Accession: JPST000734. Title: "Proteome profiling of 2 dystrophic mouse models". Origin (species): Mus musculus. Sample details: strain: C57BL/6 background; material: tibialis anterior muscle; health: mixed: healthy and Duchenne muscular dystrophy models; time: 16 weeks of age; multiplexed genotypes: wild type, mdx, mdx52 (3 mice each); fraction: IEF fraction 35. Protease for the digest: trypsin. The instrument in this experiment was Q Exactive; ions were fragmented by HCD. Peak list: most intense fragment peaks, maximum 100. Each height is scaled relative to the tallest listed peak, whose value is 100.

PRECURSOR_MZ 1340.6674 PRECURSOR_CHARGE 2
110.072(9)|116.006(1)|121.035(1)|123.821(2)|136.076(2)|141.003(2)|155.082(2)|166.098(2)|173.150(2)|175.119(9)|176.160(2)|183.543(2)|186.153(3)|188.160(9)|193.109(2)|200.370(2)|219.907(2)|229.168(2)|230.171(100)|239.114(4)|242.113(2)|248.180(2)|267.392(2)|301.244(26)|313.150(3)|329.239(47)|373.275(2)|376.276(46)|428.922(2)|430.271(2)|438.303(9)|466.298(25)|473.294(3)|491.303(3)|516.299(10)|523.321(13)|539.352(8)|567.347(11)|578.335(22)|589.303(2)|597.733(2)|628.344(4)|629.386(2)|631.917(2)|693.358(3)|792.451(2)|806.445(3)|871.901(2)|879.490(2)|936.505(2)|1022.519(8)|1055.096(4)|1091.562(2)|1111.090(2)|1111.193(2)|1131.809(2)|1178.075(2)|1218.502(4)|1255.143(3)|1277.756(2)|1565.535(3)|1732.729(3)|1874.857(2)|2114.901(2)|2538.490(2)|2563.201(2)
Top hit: (+229.16)-VHTPSGAVEEC(+57.02)YVSELDSDK(+229.16)
Match confidence: 99%
Also possible: none found
Modifications: a TMT 6/10/11-plex tag on the N-terminus, carbamidomethylation on C11 and a TMT 6/10/11-plex tag on K20 | Calculated mass: 2679.3104 Da | Intensity explained: 72% | Bond coverage: 10 of 19 | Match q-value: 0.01 | Species: Mus musculus | Order not shown by the fragments: P4-A7, V8-V13, S14-E15
Peaks accounted for:
imm H 110.072
imm Y 136.076
whole tag 230.171
internal HT 239.114
internal PSG 242.113
a1 301.244
internal PSGA 313.150
b1 329.239
y1 376.276
a2 438.303
b2 466.298
y2-H2O 473.294
y2 491.303
a3 539.352
b3 567.347
y3 578.335
y4 693.358
y5 806.445
b7 879.490
y7 1022.519